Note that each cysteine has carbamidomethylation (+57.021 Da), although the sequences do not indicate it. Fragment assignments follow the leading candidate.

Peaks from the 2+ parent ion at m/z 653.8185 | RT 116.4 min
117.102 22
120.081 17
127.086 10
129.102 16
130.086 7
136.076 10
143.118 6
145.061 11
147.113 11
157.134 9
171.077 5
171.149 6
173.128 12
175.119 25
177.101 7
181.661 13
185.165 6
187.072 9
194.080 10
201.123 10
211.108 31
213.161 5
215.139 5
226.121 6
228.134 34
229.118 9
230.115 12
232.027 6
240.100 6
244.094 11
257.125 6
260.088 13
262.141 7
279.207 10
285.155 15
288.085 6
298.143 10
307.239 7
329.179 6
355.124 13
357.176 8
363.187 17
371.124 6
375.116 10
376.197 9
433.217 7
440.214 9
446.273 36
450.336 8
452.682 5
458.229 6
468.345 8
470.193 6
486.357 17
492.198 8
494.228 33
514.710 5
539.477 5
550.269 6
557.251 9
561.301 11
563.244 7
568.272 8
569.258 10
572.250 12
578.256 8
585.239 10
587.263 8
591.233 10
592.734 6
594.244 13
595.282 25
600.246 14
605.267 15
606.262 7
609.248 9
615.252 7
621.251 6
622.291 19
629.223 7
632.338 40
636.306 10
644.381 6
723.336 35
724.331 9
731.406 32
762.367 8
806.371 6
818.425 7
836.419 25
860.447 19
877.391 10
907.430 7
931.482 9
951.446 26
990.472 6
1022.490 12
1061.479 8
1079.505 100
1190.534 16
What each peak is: y1-H2O at 129.102, y1-NH3 at 130.086, y1 at 147.113, b2-NH3 at 211.108, b2 at 228.134, int GAD at 244.094, int QGA at 257.125, y2 at 262.141, b3 at 285.155, int GADL at 357.176, y3 at 363.187, y4 at 494.228, y11-H2O^2 at 595.282, y5-NH3 at 605.267, y5 at 622.291, y6 at 723.336, y7 at 836.419, y8 at 951.446, y9 at 1022.490, y10 at 1079.505, y11-NH3 at 1190.534
Candidates, best first:
1. VQGADLTQMTDK: 99%
Modifications: none
Elemental formula: C53H91N15O21S
Calculated monoisotopic mass: 1305.6235 Da
Order taken from the database: V1-Q2
Further peaks fit a co-eluting peptide: SGDDAEVADGLTR (2+, m/z 653.30): b2 at 145.061, y1 at 175.119, b3 at 260.088, b4 at 375.116, y4 at 446.273, y5 at 561.301, y6 at 632.338, y7 at 731.406, y8 at 860.447, y9 at 931.482

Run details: The biological material was derived from Mycobacterium tuberculosis H37Rv. The proteins had been digested by trypsin. The data come from Orbitrap Eclipse.